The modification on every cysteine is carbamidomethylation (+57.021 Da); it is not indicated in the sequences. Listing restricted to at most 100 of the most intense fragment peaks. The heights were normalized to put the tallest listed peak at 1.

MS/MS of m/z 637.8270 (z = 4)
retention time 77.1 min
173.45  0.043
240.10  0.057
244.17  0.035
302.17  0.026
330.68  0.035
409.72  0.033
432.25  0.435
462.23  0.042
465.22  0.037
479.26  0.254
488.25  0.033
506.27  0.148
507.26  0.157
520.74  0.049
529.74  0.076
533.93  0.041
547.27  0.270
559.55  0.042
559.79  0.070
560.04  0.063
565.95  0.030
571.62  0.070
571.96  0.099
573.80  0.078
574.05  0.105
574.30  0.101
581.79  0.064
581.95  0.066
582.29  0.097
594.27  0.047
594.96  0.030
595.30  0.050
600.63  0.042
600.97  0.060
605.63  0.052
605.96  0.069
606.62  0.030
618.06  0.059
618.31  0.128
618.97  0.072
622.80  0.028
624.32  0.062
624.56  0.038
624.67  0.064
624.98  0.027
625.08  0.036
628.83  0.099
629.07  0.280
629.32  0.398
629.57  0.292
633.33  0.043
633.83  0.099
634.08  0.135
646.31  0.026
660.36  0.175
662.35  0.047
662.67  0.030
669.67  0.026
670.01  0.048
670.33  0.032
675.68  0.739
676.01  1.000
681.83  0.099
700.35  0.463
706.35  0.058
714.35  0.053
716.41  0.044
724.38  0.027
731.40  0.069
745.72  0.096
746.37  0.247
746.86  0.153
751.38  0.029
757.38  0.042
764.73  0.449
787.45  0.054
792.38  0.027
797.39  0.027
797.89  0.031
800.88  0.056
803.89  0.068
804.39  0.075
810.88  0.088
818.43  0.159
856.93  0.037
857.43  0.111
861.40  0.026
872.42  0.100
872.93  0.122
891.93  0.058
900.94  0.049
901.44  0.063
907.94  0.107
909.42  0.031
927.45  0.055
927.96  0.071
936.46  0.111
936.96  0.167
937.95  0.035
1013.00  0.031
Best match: QQGPIPIAHCERETISAIDTSPK
Confidence: near certain, 99%
Competing matches: -
Elemental formula: C108H178N32O37S; Calculated monoisotopic mass: 2547.2751 Da; Error: +1.5 ppm; Intensity explained: 55%; Cleavages seen: 12 of 22; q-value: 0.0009; Protein match: Protein shisa-6 (Shisa6, Q3UH99); Protein's organism: Mus musculus; Neutral mass: 2547.279 Da
Ions assigned:
ion	m/z
y2	244.17
y4	432.25
y5	547.27
y6	660.36
y6++	330.68
y7	731.40
y8	818.43
y8++	409.72
y14++	803.89
y15++	872.42
y15+++	581.95
y16++	907.94
y16+++	605.63
y18+++	675.68
y20+++	745.72
y20++++	559.55
y21+++	764.73
y21++++	573.80
b19+++	706.35
b2-NH3	240.10
b5-H2O	506.27
b5-NH3	507.26
b7-H2O	716.41
b8-H2O	787.45
b14-NH3++	800.88
b15-H2O++	856.93
b15-NH3++	857.43
b16-NH3++	900.94
b17-NH3++	936.46
precursor-H2O++++	633.33
y20++++ M+1	559.79
y20++++ M+2	560.04
y21++++ M+1	574.05
y21++++ M+2	574.30
y15+++ M+1	582.29
y16+++ M+1	605.96
y18+++ M+1	676.01
y14++ M+1	804.39
y15++ M+1	872.93
b16-NH3++ M+1	901.44
b17-NH3++ M+1	936.96

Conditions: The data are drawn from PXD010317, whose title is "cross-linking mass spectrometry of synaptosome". The sample derives from Mus musculus. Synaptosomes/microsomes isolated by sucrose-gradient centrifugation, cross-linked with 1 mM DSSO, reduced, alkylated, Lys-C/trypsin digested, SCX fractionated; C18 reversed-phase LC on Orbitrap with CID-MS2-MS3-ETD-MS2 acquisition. Recorded for this sample: run type: fraction series; strain: C57BL/6; material: cerebellum; extract: synaptosome fraction; treatment: DSSO cross-linking; fraction: SCX fraction 17. The digesting enzyme was trypsin. Spectra were recorded on LTQ Orbitrap Elite using CID fragmentation.